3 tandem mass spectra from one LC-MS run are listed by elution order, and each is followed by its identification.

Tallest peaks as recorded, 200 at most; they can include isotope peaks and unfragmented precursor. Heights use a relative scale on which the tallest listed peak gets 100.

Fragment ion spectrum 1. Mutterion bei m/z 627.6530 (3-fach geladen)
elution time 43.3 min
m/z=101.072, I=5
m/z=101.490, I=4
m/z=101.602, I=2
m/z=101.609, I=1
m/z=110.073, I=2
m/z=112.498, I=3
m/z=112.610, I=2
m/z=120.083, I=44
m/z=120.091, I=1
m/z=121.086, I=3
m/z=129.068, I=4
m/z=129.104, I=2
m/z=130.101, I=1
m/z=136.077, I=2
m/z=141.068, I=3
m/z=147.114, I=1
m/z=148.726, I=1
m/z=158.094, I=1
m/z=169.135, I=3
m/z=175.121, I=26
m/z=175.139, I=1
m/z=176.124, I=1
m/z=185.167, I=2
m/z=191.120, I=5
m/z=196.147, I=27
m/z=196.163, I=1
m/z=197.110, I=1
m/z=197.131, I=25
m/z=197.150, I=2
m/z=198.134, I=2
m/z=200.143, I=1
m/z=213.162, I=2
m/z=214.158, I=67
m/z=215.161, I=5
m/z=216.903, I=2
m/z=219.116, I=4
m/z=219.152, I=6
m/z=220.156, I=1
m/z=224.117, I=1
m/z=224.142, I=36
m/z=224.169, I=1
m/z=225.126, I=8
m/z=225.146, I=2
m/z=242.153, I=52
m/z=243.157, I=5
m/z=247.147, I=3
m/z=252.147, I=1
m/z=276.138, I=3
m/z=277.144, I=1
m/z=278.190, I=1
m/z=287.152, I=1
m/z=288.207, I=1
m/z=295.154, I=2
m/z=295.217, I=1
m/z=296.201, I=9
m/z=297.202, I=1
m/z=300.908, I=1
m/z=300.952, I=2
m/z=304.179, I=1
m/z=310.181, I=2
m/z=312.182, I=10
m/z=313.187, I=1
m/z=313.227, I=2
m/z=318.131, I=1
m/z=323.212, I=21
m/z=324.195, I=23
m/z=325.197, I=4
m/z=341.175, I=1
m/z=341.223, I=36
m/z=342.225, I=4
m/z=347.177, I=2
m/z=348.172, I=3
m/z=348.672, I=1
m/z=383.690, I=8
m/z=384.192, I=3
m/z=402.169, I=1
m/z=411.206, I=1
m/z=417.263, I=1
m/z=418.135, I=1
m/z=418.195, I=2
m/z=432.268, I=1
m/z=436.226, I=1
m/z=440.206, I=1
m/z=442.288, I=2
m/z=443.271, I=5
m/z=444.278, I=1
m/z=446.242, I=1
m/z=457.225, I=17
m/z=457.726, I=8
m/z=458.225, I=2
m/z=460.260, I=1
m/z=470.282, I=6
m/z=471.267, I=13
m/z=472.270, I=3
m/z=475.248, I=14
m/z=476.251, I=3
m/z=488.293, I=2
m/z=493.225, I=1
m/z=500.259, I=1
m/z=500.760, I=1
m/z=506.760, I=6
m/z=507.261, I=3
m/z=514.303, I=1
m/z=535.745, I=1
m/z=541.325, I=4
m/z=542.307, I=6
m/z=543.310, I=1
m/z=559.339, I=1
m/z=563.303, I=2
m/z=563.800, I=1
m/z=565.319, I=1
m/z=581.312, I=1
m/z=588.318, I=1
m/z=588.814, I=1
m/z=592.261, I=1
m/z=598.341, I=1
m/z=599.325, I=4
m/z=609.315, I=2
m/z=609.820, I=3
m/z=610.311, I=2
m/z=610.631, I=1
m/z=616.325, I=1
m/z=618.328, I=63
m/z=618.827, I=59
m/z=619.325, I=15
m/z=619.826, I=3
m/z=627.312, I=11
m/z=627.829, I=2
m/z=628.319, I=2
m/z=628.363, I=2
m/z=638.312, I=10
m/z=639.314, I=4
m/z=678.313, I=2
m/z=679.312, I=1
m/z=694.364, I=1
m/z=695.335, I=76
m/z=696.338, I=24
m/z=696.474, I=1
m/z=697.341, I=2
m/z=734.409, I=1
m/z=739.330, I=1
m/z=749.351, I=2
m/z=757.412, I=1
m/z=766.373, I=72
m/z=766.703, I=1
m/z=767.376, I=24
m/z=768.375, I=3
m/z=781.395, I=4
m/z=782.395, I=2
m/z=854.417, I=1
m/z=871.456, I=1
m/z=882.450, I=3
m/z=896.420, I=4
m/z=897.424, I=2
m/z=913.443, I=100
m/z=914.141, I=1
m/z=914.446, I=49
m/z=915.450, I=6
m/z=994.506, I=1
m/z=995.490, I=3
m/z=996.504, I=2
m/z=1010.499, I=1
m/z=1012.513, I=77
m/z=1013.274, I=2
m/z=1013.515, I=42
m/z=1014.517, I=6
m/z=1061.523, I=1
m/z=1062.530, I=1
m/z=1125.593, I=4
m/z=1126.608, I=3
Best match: FRLPNENQTSENYLR
Confidence in the match: highly likely, 90%
Calculated mass: 1879.9177 Da
Marked peaks: 101.072 immonium Q, 120.083 immonium F, 121.086 immonium F 13C, 136.077 immonium Y, 158.094 y1-NH3, 175.121 y1, 176.124 y1 13C, 287.152 b2-NH3, 288.207 y2, 304.179 b2, 417.263 b3, 500.259 b8²⁺, 500.760 b8²⁺ 13C, 565.319 y4, 694.364 y5, 757.412 b6, 781.395 y6, 782.395 y6 13C, 871.456 b7, 882.450 y7, 1010.499 y8
Looks chimeric with: QLVFAGYYHR/2 at m/z 627.33, with 242.153 b2, 312.182 y2, 341.223 b3, 475.248 y3, 488.293 b4, 638.312 y4, 695.335 y5, 766.373 y6, 913.443 y7, 1012.513 y8

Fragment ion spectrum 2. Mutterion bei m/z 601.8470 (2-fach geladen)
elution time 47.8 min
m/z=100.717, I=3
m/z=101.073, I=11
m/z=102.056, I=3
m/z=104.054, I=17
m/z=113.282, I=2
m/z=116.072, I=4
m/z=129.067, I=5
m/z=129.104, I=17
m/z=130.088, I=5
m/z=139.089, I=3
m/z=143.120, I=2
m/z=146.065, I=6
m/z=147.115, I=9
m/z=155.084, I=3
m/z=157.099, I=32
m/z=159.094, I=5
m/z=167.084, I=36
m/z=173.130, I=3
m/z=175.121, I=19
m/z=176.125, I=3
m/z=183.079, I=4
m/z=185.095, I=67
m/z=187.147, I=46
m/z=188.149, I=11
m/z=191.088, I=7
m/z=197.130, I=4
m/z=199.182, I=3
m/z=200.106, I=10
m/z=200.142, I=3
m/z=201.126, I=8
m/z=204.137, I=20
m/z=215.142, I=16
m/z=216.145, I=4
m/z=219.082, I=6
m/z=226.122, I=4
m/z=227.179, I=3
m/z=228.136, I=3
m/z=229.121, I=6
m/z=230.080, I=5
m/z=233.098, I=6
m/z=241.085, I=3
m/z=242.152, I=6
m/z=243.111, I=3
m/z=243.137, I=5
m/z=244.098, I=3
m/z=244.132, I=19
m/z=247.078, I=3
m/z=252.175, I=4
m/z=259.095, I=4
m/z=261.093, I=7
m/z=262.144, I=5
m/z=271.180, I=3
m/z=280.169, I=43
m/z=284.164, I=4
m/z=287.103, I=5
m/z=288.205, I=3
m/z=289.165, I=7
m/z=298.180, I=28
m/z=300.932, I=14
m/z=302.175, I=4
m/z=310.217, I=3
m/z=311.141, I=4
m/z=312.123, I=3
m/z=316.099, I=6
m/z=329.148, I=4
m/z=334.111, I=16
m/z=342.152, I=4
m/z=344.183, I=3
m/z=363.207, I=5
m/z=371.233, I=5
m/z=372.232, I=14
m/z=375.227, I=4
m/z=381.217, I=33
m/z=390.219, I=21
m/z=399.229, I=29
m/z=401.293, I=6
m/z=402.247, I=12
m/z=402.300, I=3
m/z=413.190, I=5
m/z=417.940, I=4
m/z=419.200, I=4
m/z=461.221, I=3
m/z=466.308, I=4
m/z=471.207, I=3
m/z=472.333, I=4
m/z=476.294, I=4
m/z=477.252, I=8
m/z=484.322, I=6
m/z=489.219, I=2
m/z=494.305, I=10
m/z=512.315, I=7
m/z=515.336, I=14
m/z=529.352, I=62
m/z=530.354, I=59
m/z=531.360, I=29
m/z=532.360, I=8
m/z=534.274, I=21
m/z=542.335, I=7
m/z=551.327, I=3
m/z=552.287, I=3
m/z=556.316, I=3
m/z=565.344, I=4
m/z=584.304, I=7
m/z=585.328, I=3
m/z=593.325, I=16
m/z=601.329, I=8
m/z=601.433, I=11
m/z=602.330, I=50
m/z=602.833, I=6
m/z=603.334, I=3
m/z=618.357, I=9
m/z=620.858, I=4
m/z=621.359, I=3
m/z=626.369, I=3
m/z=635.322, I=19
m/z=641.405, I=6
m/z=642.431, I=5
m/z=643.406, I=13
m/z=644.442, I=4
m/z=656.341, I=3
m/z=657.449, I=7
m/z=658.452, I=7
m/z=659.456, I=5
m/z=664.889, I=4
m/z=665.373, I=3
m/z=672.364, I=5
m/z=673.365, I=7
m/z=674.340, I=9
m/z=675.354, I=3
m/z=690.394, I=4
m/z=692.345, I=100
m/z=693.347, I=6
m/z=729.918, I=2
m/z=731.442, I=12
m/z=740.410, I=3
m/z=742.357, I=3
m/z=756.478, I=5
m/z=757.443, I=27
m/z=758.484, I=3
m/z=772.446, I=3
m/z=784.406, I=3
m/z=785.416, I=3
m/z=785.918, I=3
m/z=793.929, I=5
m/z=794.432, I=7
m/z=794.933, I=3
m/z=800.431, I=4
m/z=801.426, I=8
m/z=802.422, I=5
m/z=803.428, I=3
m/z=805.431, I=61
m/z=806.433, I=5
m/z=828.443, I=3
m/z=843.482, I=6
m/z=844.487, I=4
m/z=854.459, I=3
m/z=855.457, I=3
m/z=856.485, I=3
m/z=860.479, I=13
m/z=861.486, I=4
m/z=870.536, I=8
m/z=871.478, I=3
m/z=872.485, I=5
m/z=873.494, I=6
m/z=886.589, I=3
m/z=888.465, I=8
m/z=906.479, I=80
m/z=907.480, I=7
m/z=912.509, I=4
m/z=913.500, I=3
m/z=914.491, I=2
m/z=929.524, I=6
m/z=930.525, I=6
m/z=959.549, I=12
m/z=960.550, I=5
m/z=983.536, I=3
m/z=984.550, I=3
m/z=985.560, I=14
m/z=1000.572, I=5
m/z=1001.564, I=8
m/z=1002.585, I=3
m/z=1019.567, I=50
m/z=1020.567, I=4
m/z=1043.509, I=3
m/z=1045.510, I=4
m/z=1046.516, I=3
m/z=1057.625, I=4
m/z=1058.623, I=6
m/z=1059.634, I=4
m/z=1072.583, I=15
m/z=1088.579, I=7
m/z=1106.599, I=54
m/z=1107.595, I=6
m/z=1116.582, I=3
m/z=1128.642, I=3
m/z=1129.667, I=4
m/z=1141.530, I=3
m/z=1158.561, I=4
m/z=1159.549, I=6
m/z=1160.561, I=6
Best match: SGVVELSGVIDK
Confidence in the match: highly likely, 90%
Calculated mass: 1201.6554 Da
Marked peaks: 102.056 immonium E, 129.104 y1-H2O, 130.088 y1-NH3, 147.115 y1, 226.122 b3-H2O, 244.132 b3, 262.144 y2, 375.227 y3, 585.328 b6, 593.325 parent-NH3²⁺, 618.357 y6, 672.364 b7, 731.442 y7, 828.443 b9, 860.479 y8, 861.486 y8 13C, 959.549 y9, 960.550 y9 13C, 1058.623 y10, 1059.634 y10 13C
Looks chimeric with: KTLEEAQAGDNIGALLR/3 at m/z 600.34, with 175.121 y1, 288.205 y2, 401.293 y3, 472.333 y4, 529.352 y5, 601.329 b5, 756.478 y7, 800.431 b7, 1043.509 b10

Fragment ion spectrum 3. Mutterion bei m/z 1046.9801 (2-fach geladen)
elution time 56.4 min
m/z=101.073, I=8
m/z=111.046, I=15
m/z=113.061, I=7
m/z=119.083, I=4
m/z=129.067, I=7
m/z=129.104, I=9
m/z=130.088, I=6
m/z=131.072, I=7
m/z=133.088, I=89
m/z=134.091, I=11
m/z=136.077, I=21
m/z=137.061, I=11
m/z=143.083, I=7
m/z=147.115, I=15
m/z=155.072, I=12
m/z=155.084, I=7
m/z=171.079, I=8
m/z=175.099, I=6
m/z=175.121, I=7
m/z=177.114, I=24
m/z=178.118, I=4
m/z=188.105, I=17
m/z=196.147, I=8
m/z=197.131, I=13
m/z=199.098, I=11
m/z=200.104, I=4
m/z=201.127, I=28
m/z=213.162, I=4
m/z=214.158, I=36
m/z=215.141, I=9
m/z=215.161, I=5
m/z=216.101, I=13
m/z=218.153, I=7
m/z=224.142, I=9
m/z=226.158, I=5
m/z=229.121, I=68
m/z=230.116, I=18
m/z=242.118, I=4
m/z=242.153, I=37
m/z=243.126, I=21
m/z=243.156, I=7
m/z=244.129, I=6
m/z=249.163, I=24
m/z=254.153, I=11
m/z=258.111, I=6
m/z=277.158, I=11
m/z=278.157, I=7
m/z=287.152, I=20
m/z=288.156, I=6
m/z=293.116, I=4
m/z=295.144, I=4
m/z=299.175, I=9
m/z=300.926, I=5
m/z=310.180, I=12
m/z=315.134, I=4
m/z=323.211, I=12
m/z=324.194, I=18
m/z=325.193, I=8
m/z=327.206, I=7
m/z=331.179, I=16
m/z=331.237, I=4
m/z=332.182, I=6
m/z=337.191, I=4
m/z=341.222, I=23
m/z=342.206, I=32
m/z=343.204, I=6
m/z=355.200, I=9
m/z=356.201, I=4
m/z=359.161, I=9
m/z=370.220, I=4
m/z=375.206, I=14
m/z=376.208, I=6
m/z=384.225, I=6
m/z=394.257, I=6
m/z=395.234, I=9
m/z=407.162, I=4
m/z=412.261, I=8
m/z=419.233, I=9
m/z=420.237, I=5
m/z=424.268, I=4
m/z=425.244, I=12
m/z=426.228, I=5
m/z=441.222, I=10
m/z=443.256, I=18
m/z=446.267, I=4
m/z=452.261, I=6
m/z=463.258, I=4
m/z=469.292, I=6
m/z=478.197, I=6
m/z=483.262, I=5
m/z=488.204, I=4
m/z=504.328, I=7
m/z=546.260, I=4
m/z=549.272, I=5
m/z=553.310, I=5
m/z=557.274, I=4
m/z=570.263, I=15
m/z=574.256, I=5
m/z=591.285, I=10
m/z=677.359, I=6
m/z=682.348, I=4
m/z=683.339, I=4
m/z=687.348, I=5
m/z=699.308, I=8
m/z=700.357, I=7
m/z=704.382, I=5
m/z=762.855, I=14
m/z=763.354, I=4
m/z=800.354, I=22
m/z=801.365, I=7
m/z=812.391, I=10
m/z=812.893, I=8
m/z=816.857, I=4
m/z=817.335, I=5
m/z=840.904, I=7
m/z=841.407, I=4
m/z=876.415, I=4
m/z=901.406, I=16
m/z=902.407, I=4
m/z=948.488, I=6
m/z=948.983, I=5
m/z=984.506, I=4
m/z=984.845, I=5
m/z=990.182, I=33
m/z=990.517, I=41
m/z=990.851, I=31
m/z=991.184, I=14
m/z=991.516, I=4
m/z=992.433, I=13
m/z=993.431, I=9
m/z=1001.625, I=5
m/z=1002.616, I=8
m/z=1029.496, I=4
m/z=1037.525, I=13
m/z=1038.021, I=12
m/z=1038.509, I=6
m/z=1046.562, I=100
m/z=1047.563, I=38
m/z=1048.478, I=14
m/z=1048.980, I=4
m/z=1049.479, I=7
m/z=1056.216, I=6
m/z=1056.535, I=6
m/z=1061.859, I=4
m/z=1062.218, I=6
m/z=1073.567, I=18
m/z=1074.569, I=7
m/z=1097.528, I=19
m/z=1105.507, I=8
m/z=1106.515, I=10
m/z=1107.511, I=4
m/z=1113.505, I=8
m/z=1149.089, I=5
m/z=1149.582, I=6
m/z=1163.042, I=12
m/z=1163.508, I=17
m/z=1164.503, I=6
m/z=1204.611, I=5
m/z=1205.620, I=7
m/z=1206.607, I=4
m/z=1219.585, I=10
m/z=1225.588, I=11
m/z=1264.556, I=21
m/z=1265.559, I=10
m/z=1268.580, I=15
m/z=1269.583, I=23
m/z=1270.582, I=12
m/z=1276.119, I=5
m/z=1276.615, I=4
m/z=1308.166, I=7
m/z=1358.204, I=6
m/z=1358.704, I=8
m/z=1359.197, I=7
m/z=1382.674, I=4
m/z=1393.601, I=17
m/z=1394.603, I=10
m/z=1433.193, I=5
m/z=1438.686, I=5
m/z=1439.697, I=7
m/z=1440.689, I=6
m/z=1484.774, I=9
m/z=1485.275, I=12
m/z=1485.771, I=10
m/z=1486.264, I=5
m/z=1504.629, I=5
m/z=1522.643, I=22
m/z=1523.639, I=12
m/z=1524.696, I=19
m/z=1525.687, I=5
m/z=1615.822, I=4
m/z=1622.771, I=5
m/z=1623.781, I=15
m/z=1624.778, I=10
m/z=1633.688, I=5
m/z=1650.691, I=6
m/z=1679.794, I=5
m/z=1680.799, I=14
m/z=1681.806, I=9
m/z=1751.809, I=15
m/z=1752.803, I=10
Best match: DLLTQEETDFTTEEMYK
Confidence in the match: almost certain, 99%
Calculated mass: 2091.9194 Da
Marked peaks: 101.073 immonium Q, 129.104 y1-H2O, 130.088 y1-NH3, 136.077 immonium Y, 147.115 y1, 201.127 a2, 229.121 b2, 310.180 y2, 324.194 b3-H2O, 325.193 int(LTQ-H2O), 342.206 b3, 343.204 int(LTQ), 359.161 int(TQE), 425.244 b4-H2O, 441.222 y3, 443.256 b4, 488.204 int(TQEE), 553.310 b5-H2O, 570.263 y4, 682.348 b6-H2O, 683.339 b6-NH3, 699.308 y5, 700.357 b6, 800.354 y6, 816.857 y13-H2O²⁺, 817.335 y13-NH3²⁺, 901.406 y7, 902.407 y7 13C, 1163.508 y9, 1164.503 y9 13C, 1264.556 y10, 1265.559 y10 13C, 1393.601 y11, 1394.603 y11 13C, 1504.629 y12-H2O, 1522.643 y12, 1523.639 y12 13C, 1633.688 y13-NH3, 1650.691 y13
Looks chimeric with: IYENALLVEITENDPSDQPTVNEMNHR/3 at m/z 1047.85, with 175.121 y1, 277.158 b2, 426.228 y3, 591.285 b5, 1097.528 y9, 1225.588 y10, 1524.696 y13

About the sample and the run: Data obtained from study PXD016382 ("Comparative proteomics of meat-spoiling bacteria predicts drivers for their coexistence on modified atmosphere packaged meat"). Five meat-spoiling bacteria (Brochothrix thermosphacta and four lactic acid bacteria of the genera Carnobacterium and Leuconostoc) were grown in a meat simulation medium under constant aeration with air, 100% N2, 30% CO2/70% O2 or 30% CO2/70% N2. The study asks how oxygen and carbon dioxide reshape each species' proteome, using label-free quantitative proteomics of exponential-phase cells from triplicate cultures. Recorded for this sample: material: bacterial cells; medium: meat simulation medium; time: exponential growth phase. Protease: trypsin. Recorded with HCD fragmentation (instrument: Q Exactive HF-X).